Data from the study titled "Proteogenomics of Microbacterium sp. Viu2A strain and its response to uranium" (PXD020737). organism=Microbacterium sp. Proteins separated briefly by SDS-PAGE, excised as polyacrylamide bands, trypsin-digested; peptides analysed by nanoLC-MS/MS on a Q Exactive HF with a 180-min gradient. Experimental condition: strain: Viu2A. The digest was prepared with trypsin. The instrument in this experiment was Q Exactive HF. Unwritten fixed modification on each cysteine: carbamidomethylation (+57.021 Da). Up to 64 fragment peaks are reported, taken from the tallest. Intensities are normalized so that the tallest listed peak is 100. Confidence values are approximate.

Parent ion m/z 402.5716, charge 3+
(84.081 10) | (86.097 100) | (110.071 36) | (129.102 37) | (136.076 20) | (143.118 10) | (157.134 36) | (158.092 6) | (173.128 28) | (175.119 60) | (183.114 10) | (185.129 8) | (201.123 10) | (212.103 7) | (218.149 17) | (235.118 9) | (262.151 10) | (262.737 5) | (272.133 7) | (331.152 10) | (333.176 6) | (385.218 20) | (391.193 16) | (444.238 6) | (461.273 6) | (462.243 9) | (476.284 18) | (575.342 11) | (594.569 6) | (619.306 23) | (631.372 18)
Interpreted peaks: imm L/I at 86.097 | y_1-H2O at 129.102 | imm H at 110.071 | y_6 at 631.372 | y_2 at 218.149 | imm K-NH3 at 84.081 | b_3-H2O at 331.152 | y_2-NH3 at 201.123 | b_2 at 235.118 | b_4 at 462.243 | y_4 at 461.273 | b_4-H2O at 444.238 | y_3 at 333.176
Best candidate: HPNILAVKDAK
Confidence: 99%
Competing matches: none in contention
Modifications: none; Calculated monoisotopic mass: 1204.6928 Da; Precursor error: +0.1 ppm; Intensity explained: 48%; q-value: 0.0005; From protein: 4-hydroxy-tetrahydrodipicolinate synthase (dapA, A0ACD4B237)